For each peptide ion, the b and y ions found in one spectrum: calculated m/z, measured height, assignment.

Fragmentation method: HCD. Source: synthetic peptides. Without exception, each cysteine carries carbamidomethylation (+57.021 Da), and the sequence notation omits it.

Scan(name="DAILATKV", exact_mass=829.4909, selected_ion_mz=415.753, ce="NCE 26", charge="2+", peaks=[
    (531.3501, 999, "y(5)"),
    (418.2660, 649, "y(4)"),
    (300.1554, 440, "b(3)"),
    (187.0713, 410, "b(2)"),
    (644.4341, 240, "y(6)"),
    (347.2289, 220, "y(3)"),
    (246.1812, 210, "y(2)"),
    (322.7207, 130, "y(6)(2+)"),
    (118.0863, 50, "y(1)"),
    (413.2395, 50, "b(4)"),
    (266.1787, 30, "y(5)(2+)"),
    (484.2766, 20, "b(5)"),
    (585.3243, 10, "b(6)")
])

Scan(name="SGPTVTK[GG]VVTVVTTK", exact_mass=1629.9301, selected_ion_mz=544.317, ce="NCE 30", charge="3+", peaks=[
    (648.3926, 999, "y(6)"),
    (747.4611, 490, "y(7)"),
    (448.2766, 250, "y(4)"),
    (884.4836, 240, "b(8)"),
    (547.3450, 210, "y(5)"),
    (349.2082, 180, "y(3)"),
    (785.4152, 180, "b(7)"),
    (846.5295, 140, "y(8)"),
    (147.1128, 130, "y(1)"),
    (442.2296, 90, "b(5)"),
    (595.3611, 90, "y(10)(2+)"),
    (248.1605, 80, "y(2)"),
    (743.9456, 80, "y(13)(2+)"),
    (145.0608, 70, "b(2)"),
    (544.8373, 60, "y(9)(2+)"),
    (543.2773, 50, "b(6)"),
    (343.1612, 40, "b(4)"),
    (374.2342, 40, "y(7)(2+)"),
    (442.7455, 40, "b(8)(2+)"),
    (644.8954, 40, "y(11)(2+)"),
    (393.2112, 30, "b(7)(2+)"),
    (242.1135, 20, "b(3)"),
    (324.7000, 20, "y(6)(2+)"),
    (542.8035, 20, "b(10)(2+)"),
    (772.4564, 20, "y(14)(2+)")
])

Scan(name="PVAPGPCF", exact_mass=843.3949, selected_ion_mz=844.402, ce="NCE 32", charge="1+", peaks=[
    (577.2439, 999, "y(5)"),
    (423.1697, 420, "y(3)"),
    (648.2810, 200, "y(6)"),
    (480.1911, 150, "y(4)"),
    (326.1169, 70, "y(2)"),
    (268.1656, 50, "b(3)"),
    (197.1284, 30, "b(2)"),
    (365.2183, 20, "b(4)"),
    (422.2398, 20, "b(5)"),
    (679.3232, 20, "b(7)")
])

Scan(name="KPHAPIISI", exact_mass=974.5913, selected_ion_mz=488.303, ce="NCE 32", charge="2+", peaks=[
    (219.1339, 999, "y(2)"),
    (644.3879, 749, "b(6)"),
    (757.4719, 470, "b(7)"),
    (132.1019, 430, "y(1)"),
    (434.2510, 250, "b(4)"),
    (322.6976, 180, "b(6)(2+)"),
    (226.1550, 150, "b(2)"),
    (844.5040, 150, "b(8)"),
    (379.2396, 130, "b(7)(2+)"),
    (422.7556, 110, "b(8)(2+)"),
    (266.1555, 100, "b(5)(2+)"),
    (363.2139, 80, "b(3)"),
    (531.3038, 50, "b(5)"),
    (110.0706, 40, "immonium H"),
    (332.2180, 40, "y(3)"),
    (542.3548, 40, "y(5)")
])

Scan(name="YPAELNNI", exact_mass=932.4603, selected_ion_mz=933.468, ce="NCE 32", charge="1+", peaks=[
    (461.2031, 999, "b(4)"),
    (261.1234, 468, "b(2)"),
    (332.1605, 405, "b(3)"),
    (574.2871, 329, "b(5)"),
    (688.3301, 228, "b(6)"),
    (770.4043, 152, "y(7)"),
    (246.1448, 126, "y(2)"),
    (802.3730, 126, "b(7)"),
    (360.1878, 76, "y(3)"),
    (473.2718, 38, "y(4)"),
    (602.3144, 13, "y(5)")
])

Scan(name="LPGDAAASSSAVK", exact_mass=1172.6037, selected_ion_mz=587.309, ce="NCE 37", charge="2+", peaks=[
    (530.7671, 999, "y(12)(2+)"),
    (963.4742, 999, "y(11)"),
    (649.3515, 679, "y(7)"),
    (720.3887, 639, "y(8)"),
    (147.1128, 490, "y(1)"),
    (578.3144, 490, "y(6)"),
    (791.4258, 410, "y(9)"),
    (906.4527, 320, "y(10)"),
    (246.1812, 290, "y(2)"),
    (491.2824, 220, "y(5)"),
    (211.1441, 200, "b(2)"),
    (404.2504, 200, "y(4)"),
    (317.2183, 160, "y(3)"),
    (1060.5270, 160, "y(12)"),
    (383.1925, 120, "b(4)"),
    (268.1656, 50, "b(3)"),
    (454.2296, 40, "b(5)"),
    (596.3038, 40, "b(7)"),
    (525.2667, 30, "b(6)"),
    (928.4371, 20, "b(11)")
])

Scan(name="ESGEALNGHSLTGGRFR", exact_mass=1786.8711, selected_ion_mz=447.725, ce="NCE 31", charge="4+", peaks=[
    (601.3129, 999, "y(11)(2+)"),
    (447.2512, 569, "y(8)(2+)"),
    (544.2914, 500, "y(10)(2+)"),
    (462.5847, 330, "y(13)(3+)"),
    (401.2110, 290, "y(11)(3+)"),
    (693.3791, 240, "y(6)"),
    (438.9057, 220, "y(12)(3+)"),
    (657.8549, 200, "y(12)(2+)"),
    (515.7807, 180, "y(9)(2+)"),
    (363.1967, 100, "y(10)(3+)"),
    (344.1895, 90, "y(9)(3+)"),
    (175.1190, 80, "y(1)"),
    (403.7352, 70, "y(7)(2+)"),
    (524.6061, 60, "y(15)(3+)"),
    (274.1034, 50, "b(3)"),
    (347.1932, 30, "y(6)(2+)"),
    (217.0819, 20, "b(2)"),
    (893.4952, 20, "y(8)"),
    (786.4055, 10, "y(15)(2+)")
])

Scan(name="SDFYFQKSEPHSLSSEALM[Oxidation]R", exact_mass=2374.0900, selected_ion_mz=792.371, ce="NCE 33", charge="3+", peaks=[
    (350.1347, 999, "b(3)"),
    (1009.4983, 490, "y(9)"),
    (809.3822, 450, "y(7)"),
    (622.3086, 360, "y(11)(2+)"),
    (203.0663, 330, "b(2)"),
    (794.3934, 280, "y(14)(2+)"),
    (513.1980, 260, "b(4)"),
    (922.4662, 240, "y(8)"),
    (1132.4945, 220, "b(9)"),
    (931.9569, 200, "y(16)(2+)"),
    (175.1190, 160, "y(1)"),
    (573.7822, 160, "y(10)(2+)"),
    (683.8068, 150, "b(11)(2+)"),
    (1243.6100, 150, "y(11)"),
    (722.3502, 140, "y(6)"),
    (506.2755, 120, "y(4)"),
    (727.3228, 120, "b(12)(2+)"),
    (730.3459, 120, "y(13)(2+)"),
    (660.2664, 110, "b(5)"),
    (322.1544, 90, "y(2)"),
    (1013.4886, 90, "y(17)(2+)"),
    (435.2384, 60, "y(3)"),
    (788.3250, 60, "b(6)"),
    (1003.4520, 60, "b(8)"),
    (635.3181, 50, "y(5)"),
    (1146.5571, 30, "y(10)"),
    (1372.6526, 30, "y(12)"),
    (783.8648, 20, "b(13)(2+)"),
    (1229.5474, 20, "b(10)")
])

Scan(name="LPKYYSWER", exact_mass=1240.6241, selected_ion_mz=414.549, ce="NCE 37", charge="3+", peaks=[
    (903.3995, 999, "y(6)"),
    (175.1190, 709, "y(1)"),
    (740.3362, 579, "y(5)"),
    (577.2729, 450, "y(4)"),
    (490.2408, 320, "y(3)"),
    (304.1616, 310, "y(2)"),
    (1031.4945, 200, "y(7)"),
    (516.2509, 50, "y(7)(2+)"),
    (502.3024, 40, "b(4)"),
    (211.1441, 30, "b(2)"),
    (564.7773, 20, "y(8)(2+)"),
    (339.2391, 10, "b(3)")
])

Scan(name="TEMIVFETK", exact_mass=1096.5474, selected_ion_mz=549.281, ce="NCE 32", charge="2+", peaks=[
    (231.0975, 999, "b(2)"),
    (867.4645, 719, "y(7)"),
    (623.3399, 539, "y(5)"),
    (524.2715, 380, "y(4)"),
    (736.4240, 370, "y(6)"),
    (248.1605, 270, "y(2)"),
    (362.1380, 220, "b(3)"),
    (147.1128, 110, "y(1)"),
    (377.2031, 110, "y(3)"),
    (996.5070, 40, "y(8)"),
    (475.2221, 30, "b(4)"),
    (721.3589, 20, "b(6)"),
    (434.2359, 10, "y(7)(2+)")
])